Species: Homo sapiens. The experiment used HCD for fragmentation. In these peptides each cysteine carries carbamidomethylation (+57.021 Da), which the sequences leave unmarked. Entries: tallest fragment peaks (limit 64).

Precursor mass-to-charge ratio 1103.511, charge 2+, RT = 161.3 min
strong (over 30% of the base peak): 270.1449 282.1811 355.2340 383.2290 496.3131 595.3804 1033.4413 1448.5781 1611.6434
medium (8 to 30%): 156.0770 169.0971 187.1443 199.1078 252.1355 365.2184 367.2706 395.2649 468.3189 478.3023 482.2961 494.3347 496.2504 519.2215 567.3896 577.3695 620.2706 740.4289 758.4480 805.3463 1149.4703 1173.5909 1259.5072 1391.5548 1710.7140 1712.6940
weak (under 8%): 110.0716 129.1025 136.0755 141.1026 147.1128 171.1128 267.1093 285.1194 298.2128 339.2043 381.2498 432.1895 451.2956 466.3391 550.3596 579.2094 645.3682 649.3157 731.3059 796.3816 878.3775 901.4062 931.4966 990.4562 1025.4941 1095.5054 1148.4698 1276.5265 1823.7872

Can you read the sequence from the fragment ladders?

For precursor m/z 1103.511 and charge 2+: neutral mass 2205.007 Da.

Stepping through the y ions from the C-terminus, beginning from water plus a proton (19.018):
y1 156.0770: +137.0592 = H
y2 285.1194: +129.0424 = E
y3 432.1895: +147.0701 = F
y4 519.2215: +87.0320 = S
y5 620.2706: +101.0491 = T
y7 805.3463: +185.0757 = a gap, perhaps A + N, or G + Q
y9 1033.4413: +228.0950 = a gap, perhaps D + L/I, or E + V, or M + P, or N + N
y10 1148.4698: +115.0285 = D
y11 1276.5265: +128.0567 = Q
y12 1391.5548: +115.0283 = D
y13 1448.5781: +57.0233 = G
y14 1611.6434: +163.0653 = Y
y15 1710.7140: +99.0706 = V
y16 1823.7872: +113.0732 = L/I
Between the last y ion and the whole peptide (MH+): 382.23 = unidentified residues

From the N-terminus, the b series, with one proton (1.007) as its origin:
b2 199.1078: +198.1005 = a gap, perhaps P + T
b3 270.1449: +71.0371 = A
b4 383.2290: +113.0841 = L/I
b5 496.3131: +113.0841 = L/I
b6 595.3804: +99.0673 = V
b7 758.4480: +163.0676 = Y

Combined: [198.1005 Da]ALLVYGDQD[228.0950 Da][185.0757 Da]TSFEH. These steps give only the mass of each gap. I and L are not distinguished.

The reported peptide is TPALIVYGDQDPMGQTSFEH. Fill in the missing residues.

198.1005: TP, 198.100 by calculation
228.0950: PM, 228.093 by calculation
185.0757: GQ, 185.080 by calculation
Total: 2205.005 Da calculated, 2205.007 Da from the precursor.

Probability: 99%
Annotated peaks:
m/z 110.0716: Imm-H
m/z 136.0755: Imm-Y
m/z 141.1026: PA-28 internal
m/z 156.0770: y1
m/z 169.0971: PA internal
m/z 171.1128: a2
m/z 199.1078: b2
m/z 252.1355: b3-18
m/z 267.1093: y2-18
m/z 270.1449: b3
m/z 282.1811: PAL internal
m/z 285.1194: y2
m/z 298.2128: ALI internal
m/z 355.2340: a4
m/z 365.2184: b4-18
m/z 383.2290: b4
m/z 395.2649: PALI internal
m/z 432.1895: y3
m/z 468.3189: a5
m/z 478.3023: b5-18
m/z 494.3347: PALIV internal
m/z 496.3131: b5
m/z 519.2215: y4
m/z 567.3896: a6
m/z 577.3695: b6-18
m/z 595.3804: b6
m/z 620.2706: y5
m/z 731.3059: y6-17
m/z 740.4289: b7-18
m/z 758.4480: b7
m/z 805.3463: y7
m/z 1033.4413: y9
m/z 1148.4698: y10
m/z 1259.5072: y11-17
m/z 1276.5265: y11
m/z 1391.5548: y12
m/z 1448.5781: y13
m/z 1611.6434: y14
m/z 1710.7140: y15
m/z 1823.7872: y16